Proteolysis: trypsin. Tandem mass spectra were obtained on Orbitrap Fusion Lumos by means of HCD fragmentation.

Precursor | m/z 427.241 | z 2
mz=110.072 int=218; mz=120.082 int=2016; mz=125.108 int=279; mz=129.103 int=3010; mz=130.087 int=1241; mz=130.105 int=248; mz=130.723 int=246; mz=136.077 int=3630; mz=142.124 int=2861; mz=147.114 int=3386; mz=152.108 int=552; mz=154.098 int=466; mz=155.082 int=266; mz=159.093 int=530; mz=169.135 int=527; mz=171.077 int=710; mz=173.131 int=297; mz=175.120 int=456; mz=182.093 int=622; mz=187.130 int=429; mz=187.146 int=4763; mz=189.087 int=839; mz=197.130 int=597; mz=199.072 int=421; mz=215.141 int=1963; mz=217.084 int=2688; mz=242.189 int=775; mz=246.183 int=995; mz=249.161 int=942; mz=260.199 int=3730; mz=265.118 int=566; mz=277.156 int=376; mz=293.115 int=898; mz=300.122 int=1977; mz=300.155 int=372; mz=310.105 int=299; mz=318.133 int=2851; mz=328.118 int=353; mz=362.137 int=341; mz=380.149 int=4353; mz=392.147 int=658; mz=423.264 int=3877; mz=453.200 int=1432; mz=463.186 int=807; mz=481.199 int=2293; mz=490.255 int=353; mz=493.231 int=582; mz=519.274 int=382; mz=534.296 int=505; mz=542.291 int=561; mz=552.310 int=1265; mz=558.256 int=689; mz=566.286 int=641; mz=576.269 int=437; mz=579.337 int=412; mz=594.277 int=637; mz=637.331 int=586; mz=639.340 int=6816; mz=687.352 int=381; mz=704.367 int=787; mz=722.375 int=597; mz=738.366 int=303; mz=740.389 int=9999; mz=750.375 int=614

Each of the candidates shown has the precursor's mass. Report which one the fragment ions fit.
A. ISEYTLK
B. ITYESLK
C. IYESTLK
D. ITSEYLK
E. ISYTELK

D
Series b and y, matched ions: 5 for A, 6 for B, 6 for C, 8 for D and 4 for E.

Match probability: 99%
Peak labels: 129.103 is y1-H2O, 130.087 is y1-NH3, 130.105 is y1-H2O isotope, 136.077 is imm Y, 147.114 is y1, 171.077 is int(TS-H2O), 187.146 is a2, 189.087 is int(TS), 197.130 is b2-H2O, 199.072 is int(SE-H2O), 215.141 is b2, 217.084 is int(SE), 242.189 is y2-H2O, 249.161 is int(YL-CO), 260.199 is y2, 277.156 is int(YL), 293.115 is int(EY), 300.122 is int(TSE-H2O), 318.133 is int(TSE), 362.137 is int(SEY-H2O), 380.149 is int(SEY), 423.264 is y3, 481.199 is int(TSEY), 493.231 is int(SEYL), 534.296 is y4-H2O, 552.310 is y4, 566.286 is a5, 576.269 is b5-H2O, 594.277 is b5, 639.340 is y5, 722.375 is y6-H2O, 740.389 is y6